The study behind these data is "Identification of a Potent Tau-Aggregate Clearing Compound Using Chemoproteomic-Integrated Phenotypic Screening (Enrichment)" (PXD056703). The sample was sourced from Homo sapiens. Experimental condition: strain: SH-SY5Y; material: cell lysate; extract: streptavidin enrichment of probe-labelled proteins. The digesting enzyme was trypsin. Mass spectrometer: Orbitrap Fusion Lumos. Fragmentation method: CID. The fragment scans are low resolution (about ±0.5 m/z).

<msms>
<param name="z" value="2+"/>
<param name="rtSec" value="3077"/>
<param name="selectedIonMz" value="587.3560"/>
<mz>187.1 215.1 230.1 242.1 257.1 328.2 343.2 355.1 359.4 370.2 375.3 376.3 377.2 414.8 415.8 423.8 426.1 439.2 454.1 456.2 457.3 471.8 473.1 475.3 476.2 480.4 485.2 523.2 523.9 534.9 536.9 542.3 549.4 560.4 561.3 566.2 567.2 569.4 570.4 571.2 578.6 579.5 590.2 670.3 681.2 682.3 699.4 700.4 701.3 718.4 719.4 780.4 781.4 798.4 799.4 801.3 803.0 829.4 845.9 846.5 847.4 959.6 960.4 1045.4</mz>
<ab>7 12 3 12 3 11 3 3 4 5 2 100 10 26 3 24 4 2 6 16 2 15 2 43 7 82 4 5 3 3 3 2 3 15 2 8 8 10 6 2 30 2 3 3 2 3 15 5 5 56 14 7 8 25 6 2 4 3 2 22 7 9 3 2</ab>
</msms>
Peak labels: y1 376.3, y2 475.3, y3 590.2, y4 718.4, y5 846.5, y5++ 423.8, y6 959.6, y6++ 480.4, y7++ 536.9, b2 215.1, b3 328.2, b4 456.2, b6 699.4, b7 798.4, y4-NH3 701.3, y5-NH3 829.4, y5-H2O++ 414.8, b4-NH3 439.2, b5-H2O 566.2, b6-H2O 681.2, b6-NH3 682.3, b7-H2O 780.4, b7-NH3 781.4, a2 187.1, precursor-H2O++ 578.6, y1 isotope 377.2, y2 isotope 476.2, y4 isotope 719.4, b7 isotope 799.4, y5 isotope 847.4, y6 isotope 960.4
Suggested sequence: TLLQQDVK[+229.1629] (0.99)
PTMs: a TMT 6/10/11-plex tag on K8
Error: +0.6 ppm
Intensity explained: 79%
Backbone bonds with an ion: 7 of 7
Protein's organism: Homo sapiens
Residues whose order the peaks leave open: none